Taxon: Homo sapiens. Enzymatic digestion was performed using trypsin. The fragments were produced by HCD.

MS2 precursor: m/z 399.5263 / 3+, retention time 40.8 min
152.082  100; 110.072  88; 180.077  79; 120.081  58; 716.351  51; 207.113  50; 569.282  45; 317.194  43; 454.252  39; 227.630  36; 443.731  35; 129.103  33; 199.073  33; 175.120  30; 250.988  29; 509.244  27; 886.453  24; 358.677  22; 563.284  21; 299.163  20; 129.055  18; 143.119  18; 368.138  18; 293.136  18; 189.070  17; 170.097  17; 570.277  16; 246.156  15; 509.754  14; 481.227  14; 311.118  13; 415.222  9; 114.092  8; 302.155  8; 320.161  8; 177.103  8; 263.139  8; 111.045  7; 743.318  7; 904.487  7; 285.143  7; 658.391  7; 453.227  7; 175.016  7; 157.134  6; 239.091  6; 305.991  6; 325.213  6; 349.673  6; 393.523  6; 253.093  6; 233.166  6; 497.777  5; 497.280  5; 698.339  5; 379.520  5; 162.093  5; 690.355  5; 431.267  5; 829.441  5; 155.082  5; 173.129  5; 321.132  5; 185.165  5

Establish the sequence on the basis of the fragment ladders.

In neutral form, the 3+ precursor at m/z 399.5263 has a mass of 1195.557 Da.

y ladder, starting at 19.018 for water plus a proton, read from the C-terminus:
y1 175.120: +156.102 = R
y2 246.156: +71.036 = A
y3 317.194: +71.038 = A
y4 454.252: +137.058 = H
y5 569.282: +115.030 = D
y6 716.351: +147.069 = F
y7 829.441: +113.090 = L/I
y8 886.453: +57.012 = G
Taking the last y ion from MH+ leaves 310.11 = a gap that could be M(+15.99) + Y

From the N-terminus, the b series, with one proton (1.007) as its origin:
b1 180.077: +179.070 = H with the terminal +42.01
b2 311.118: +131.041 = M
b3 368.138: +57.020 = G
b4 481.227: +113.089 = L/I
b6 743.318: +262.091 = a gap that could be D + F, or M + M

This spectrum was matched to (ac)-HMGLFDHAAR, which has a computed mass of 1195.556 Da. The ladders do not distinguish L from I.

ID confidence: 99%
Fragment ions:
| m/z | ion |
|---|---|
| 175.120 | y1+ |
| 246.156 | y2+ |
| 317.194 | y3+ |
| 454.252 | y4+ |
| 227.630 | y4++ |
| 569.282 | y5+ |
| 285.143 | y5++ |
| 716.351 | y6+ |
| 358.677 | y6++ |
| 829.441 | y7+ |
| 415.222 | y7++ |
| 886.453 | y8+ |
| 443.731 | y8++ |
| 509.244 | y9++ |
| 180.077 | b1+ |
| 311.118 | b2+ |
| 368.138 | b3+ |
| 481.227 | b4+ |
| 743.318 | b6+ |
| 698.339 | y6-H2O+ |
| 349.673 | y6-H2O++ |
| 152.082 | a1+ |
| 453.227 | a4+ |
| 393.523 | precursor-H2O+++ |
| 189.070 | int(MG) |
| 253.093 | int(DH) |
| 302.155 | int(MGL) |
| 110.072 | imm(H) |
| 120.081 | imm(F) |